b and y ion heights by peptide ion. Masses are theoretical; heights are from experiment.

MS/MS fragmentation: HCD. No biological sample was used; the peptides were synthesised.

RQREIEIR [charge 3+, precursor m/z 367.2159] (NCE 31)
175.119, 560 y1 | 221.138, 150 b3++ | 285.167, 190 b2 | 285.659, 220 b4++ | 288.203, 1000 y2 |
342.201, 150 b5++ | 406.722, 780 b6++ | 417.246, 590 y3 | 463.264, 150 b7++ | 472.270, 440 y7++ |
530.330, 310 y4 | 659.372, 160 y5

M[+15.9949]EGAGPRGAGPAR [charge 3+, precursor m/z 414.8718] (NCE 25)
172.108, 20 y3++ | 175.119, 20 y1 | 200.619, 20 y4++ | 277.085, 60 b2 | 334.107, 20 b3 |
343.209, 20 y3 | 391.225, 220 y8++ | 400.230, 50 y4 | 419.736, 280 y9++ | 455.254, 130 y10++ |
483.765, 1000 y11++ | 528.289, 20 y6 | 548.286, 320 y12++

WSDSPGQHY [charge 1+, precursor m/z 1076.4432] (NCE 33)
274.119, 30 b2 | 319.140, 830 y2 | 389.146, 30 b3 | 447.199, 60 y3 | 476.178, 120 b4 |
504.220, 120 y4 | 573.230, 40 b5 | 601.273, 1000 y5 | 630.252, 30 b6 | 688.305, 420 y6 |
758.310, 130 b7 | 803.332, 120 y7 | 890.364, 110 y8 | 895.369, 320 b8

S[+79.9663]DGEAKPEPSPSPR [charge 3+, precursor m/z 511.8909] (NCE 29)
175.119, 10 y1 | 228.632, 260 y4++ | 272.172, 40 y2 | 283.033, 20 b2 | 320.674, 300 y6++ |
359.204, 60 y3 | 433.722, 100 y8++ | 456.257, 1000 y4 | 497.769, 110 y9++ | 533.288, 200 y10++ |
543.289, 190 y5 | 597.809, 450 y11++ | 626.320, 480 y12++ | 640.341, 510 y6 | 683.833, 110 y13++ |
769.384, 30 y7 | 866.437, 430 y8 | 894.324, 40 b8

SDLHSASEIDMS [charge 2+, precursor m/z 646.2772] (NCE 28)
106.050, 80 y1 | 237.090, 270 y2 | 352.117, 40 y3 | 414.180, 70 b8++ | 453.209, 110 b4 |
470.722, 40 b9++ | 528.236, 300 b10++ | 540.241, 70 b5 | 611.278, 110 b6 | 698.310, 110 b7 |
827.353, 430 b8 | 940.437, 220 b9 | 1055.464, 1000 b10